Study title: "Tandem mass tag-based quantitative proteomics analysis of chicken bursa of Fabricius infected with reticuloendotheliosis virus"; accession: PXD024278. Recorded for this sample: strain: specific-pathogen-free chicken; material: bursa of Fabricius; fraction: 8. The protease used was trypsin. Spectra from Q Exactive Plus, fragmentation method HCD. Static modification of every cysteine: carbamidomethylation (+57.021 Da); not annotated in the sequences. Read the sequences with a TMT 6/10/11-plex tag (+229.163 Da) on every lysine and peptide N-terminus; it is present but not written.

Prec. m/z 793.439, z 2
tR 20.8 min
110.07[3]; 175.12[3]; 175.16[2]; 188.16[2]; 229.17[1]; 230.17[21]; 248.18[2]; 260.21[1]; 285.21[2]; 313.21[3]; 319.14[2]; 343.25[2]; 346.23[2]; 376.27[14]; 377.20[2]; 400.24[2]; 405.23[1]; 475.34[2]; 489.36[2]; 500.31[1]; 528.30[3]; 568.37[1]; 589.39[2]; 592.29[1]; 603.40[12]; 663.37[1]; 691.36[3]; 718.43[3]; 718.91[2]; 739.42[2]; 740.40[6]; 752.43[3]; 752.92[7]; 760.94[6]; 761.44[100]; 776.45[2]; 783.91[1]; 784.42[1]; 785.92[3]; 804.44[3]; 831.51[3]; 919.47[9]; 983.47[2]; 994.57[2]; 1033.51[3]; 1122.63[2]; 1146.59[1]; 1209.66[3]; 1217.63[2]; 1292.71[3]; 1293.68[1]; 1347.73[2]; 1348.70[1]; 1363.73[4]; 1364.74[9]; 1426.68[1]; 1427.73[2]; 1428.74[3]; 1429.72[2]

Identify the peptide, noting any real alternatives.
M[+15.9949]SQYLDNLK
Estimated confidence: confident

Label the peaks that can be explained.
376.27: y1+, 489.36: y2+, 603.40: y3+, 718.43: y4+, 831.51: y5+, 994.57: y6+, 1122.63: y7+, 1209.66: y8+, 377.20: b1+, 592.29: b3+, 983.47: b6+, 400.24: b2-CH4SO+, 528.30: b3-CH4SO+, 691.36: b4-CH4SO+, 804.44: b5-CH4SO+, 919.47: b6-CH4SO+, 1033.51: b7-CH4SO+, 1146.59: b8-CH4SO+, 761.44: parent-CH4SO++, 230.17: tag ion

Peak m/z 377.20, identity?
m/z 377.20, ion b1+, the first residue (M), charge 1+.

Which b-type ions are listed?
b1, b3 and b6.

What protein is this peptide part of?
NADH-cytochrome b5 reductase 3 (A4GALT, A0A8V0YHD4), residues 233 to 241.

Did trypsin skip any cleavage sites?
Missed cleavages: none.